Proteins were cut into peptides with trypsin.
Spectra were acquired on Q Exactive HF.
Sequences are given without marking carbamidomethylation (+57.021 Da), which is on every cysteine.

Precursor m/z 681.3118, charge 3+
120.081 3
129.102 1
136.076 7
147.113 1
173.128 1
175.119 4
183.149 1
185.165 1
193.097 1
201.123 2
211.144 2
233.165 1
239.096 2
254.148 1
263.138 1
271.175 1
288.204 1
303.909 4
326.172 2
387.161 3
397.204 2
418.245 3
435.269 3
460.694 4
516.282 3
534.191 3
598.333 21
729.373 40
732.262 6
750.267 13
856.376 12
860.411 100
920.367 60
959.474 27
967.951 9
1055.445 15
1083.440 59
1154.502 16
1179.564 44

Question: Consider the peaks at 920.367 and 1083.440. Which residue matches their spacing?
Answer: Delta = 163.073; match: tyrosine (Y) (residue mass 163.063).

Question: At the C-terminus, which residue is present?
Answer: The residue is arginine (R).

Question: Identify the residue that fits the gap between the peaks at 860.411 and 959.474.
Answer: A difference of 99.063 is observed; it matches valine (V), residue mass 99.068.

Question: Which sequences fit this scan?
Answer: RDDM[Oxidation]ESLGYVMMYFLR
Certainty: very strong

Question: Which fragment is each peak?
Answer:
860.411: y6+
920.367: b8+
1083.440: b9+
1179.564: y9+
729.373: y5+
959.474: y7+
598.333: y4+
1055.445: a9+
750.267: b6+
856.376: b8-CH4SO+
136.076: imm(Y)
732.262: b6-H2O+
460.694: b8++
175.119: y1+
534.191: b4+
120.081: imm(F)
387.161: b3+
435.269: y3+
418.245: y3-NH3+
201.123: internal SL
271.175: y2-NH3+
288.204: y2+
173.128: internal SL-CO
263.138: internal YV

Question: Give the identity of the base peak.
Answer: Assignment for m/z 860.411: y6+, i.e. the last 6 residues (MMYFLR), charge 1+.

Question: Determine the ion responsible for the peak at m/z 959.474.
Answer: The annotation at m/z 959.474 is y7+, which stands for the last 7 residues (VMMYFLR), charge 1+.

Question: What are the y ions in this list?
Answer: y1, y2, y3, y4, y5, y6, y7 and y9.

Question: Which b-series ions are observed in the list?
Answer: b3, b4, b6, b8 and b9.